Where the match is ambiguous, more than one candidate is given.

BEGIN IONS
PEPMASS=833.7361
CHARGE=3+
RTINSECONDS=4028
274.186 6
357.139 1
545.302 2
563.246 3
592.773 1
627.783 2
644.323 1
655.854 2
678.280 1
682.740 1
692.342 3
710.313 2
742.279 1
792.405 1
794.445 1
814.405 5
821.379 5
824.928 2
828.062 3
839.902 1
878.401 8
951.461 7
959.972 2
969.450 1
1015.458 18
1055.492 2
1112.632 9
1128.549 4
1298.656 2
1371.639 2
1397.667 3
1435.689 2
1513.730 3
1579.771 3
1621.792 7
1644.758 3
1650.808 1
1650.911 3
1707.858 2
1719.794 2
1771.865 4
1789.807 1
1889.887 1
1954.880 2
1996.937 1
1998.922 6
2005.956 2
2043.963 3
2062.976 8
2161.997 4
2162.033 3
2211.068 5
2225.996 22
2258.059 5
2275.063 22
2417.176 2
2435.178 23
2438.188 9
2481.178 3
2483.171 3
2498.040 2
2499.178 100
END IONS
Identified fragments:
274.186 → y2 +VR
545.302 → y5 +VGD
692.342 → y6 +M[Oxidation]
821.379 → y7 +E
878.401 → y8 +G
1015.458 → y9 +H
1128.549 → y10 +I
1298.656 → y12 +AV
1771.865 → y16
959.972 → y17++ +F
2005.956 → y18 +S
2062.976 → y19 +G
2275.063 → y21 +PD
1371.639 → b13
1621.792 → b15 +IH
839.902 → b16++ +G
1954.880 → b18 +EM[Oxidation]
2225.996 → b21 +VGD
814.405 → y8-CH4SO
1579.771 → y15-CH4SO
1707.858 → y16-CH4SO
951.461 → y17-NH3++
2211.068 → y21-CH4SO
2258.059 → y21-NH3
563.246 → b6-H2O
710.313 → b7-H2O
627.783 → b12-H2O++
2161.997 → b21-CH4SO
828.062 → p-NH3+++
2499.178 → p
357.139 → internal-PDGS
Candidates, best first: {"[Gln->pyro-Glu]-QLPDGSFKEESAVIHGEM[Oxidation]VGDVR": 0.99}
Formula: C107H167N29O38S; Theoretical neutral mass: 2498.1748 Da; Explained intensity: 73%; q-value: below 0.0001; Observed mass: 2498.186 Da; Order not fixed by the main ion series: Q1-L2, P3-D4, K8-S11, A12-V13, V19-D21, V22-R23

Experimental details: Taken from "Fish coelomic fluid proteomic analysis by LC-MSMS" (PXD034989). The protein sample was treated with trypsin for digestion. The instrument was timsTOF Pro.